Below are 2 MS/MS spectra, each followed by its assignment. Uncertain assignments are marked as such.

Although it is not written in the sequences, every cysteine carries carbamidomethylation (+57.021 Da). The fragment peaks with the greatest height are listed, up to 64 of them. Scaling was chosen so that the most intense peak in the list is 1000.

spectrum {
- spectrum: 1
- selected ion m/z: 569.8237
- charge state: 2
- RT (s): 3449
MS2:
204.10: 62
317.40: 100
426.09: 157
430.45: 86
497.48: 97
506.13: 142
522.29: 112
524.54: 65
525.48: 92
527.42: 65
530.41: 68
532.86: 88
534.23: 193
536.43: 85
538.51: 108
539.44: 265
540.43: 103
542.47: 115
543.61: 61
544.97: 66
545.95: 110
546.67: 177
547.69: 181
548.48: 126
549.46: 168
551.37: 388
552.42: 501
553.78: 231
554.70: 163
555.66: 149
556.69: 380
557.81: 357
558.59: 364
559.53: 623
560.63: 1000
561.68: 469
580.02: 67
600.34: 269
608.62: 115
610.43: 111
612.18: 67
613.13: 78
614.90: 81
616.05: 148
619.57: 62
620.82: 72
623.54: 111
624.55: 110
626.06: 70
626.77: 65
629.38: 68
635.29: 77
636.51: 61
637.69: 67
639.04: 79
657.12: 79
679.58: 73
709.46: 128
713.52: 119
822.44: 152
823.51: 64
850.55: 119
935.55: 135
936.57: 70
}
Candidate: AGCHIAVILGK - 0.99
Molecular formula: C50H87N15O13S; Precursor error: -0.0 ppm; Explained intensity: 32%; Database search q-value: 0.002; Protein match: Histidine--tRNA ligase, mitochondrial (HTS1, P07263); Order not fixed by the main ion series: G10-K11
Matched peaks: 204.10 y2; 317.40 y3; 426.09 b4; 430.45 y4; 506.13 y9 2+; 534.23 y10 2+; 539.44 b5; 540.43 b5 M+1; 560.63 precursor-H2O 2+; 600.34 y6; 610.43 b6; 709.46 b7; 713.52 y7; 822.44 b8; 823.51 b8 M+1; 850.55 y8; 935.55 b9; 936.57 b9 M+1

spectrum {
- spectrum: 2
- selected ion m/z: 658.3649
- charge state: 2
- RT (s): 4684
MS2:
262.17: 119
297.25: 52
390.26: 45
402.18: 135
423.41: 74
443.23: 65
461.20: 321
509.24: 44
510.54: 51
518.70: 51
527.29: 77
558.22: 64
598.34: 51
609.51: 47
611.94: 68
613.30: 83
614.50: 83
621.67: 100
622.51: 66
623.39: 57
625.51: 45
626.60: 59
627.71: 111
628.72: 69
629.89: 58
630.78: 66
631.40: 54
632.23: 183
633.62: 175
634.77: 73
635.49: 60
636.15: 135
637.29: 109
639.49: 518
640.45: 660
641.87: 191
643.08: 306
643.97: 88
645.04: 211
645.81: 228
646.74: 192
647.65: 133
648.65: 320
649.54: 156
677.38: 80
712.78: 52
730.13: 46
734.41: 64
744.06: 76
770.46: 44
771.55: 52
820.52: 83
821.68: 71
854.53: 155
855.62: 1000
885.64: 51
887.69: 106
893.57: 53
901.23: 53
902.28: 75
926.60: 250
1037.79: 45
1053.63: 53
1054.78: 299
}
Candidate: IIAENTNVAKDK - 0.75
Matched peaks: 262.17 y2; 390.26 y3; 443.23 y4-H2O; 461.20 y4; 625.51 b6-NH3; 855.62 b8; 926.60 b9; 1054.78 b10

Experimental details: Sample origin: Saccharomyces cerevisiae. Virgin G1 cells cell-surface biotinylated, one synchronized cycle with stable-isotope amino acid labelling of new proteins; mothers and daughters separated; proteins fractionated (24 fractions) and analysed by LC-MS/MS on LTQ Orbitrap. The sample: run type: fraction series; material: daughter cells; time: one synchronized cell cycle from virgin G1 cells; fraction: 24. The peptides come from proteins digested with trypsin. Instrument = LTQ Orbitrap. Fragment m/z values are accurate only to about 0.5.